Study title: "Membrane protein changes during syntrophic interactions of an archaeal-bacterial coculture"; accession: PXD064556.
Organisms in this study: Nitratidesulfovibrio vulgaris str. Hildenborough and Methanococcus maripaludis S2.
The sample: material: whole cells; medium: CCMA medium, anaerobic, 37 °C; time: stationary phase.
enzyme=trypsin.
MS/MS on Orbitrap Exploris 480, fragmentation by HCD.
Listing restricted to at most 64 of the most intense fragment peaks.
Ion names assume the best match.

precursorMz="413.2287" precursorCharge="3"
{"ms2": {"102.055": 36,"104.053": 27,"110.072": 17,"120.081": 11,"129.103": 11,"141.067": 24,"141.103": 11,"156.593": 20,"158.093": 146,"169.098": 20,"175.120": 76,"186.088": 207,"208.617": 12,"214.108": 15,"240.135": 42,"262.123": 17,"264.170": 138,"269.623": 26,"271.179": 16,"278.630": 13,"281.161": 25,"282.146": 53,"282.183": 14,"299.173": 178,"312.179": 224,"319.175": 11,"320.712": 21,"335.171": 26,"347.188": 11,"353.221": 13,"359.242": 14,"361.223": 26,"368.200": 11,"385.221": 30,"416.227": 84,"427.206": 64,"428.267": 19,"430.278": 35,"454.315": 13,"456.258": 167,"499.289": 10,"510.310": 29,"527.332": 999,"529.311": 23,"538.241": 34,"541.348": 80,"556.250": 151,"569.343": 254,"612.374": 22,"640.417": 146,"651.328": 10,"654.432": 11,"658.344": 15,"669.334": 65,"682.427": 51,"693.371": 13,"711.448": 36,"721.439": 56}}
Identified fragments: b5 569.343; y2 312.179; b4 456.258; y4 556.250; y1-NH3 158.093; a5 541.348; y1 175.120; y5 669.334; y3 427.206; b6 682.427; immonium E 102.055; y4-H2O 538.241; b3 385.221; y5^2+ 335.171; y4-H2O^2+ 269.623; y2^2+ 156.593; immonium H 110.072; y3^2+ 214.108; y4^2+ 278.630; internal RLAL 454.315; a6 654.432; y5-H2O 651.328
Match: DRLALLEDHR
Conf.: very high
PTMs: none
Elemental formula: C52H88N18O17
Precursor mass error: +5.5 ppm
Backbone bonds with an ion: 7 of 9
Measured neutral mass: 1236.664 Da
Order not fixed by the main ion series: D1-L3
Probably mixed in: NALPALAR, charge 2, m/z 413.25; its peaks: b2 186.088; b3 299.173; y3 359.242; y4 430.278; y5 527.332; y6 640.417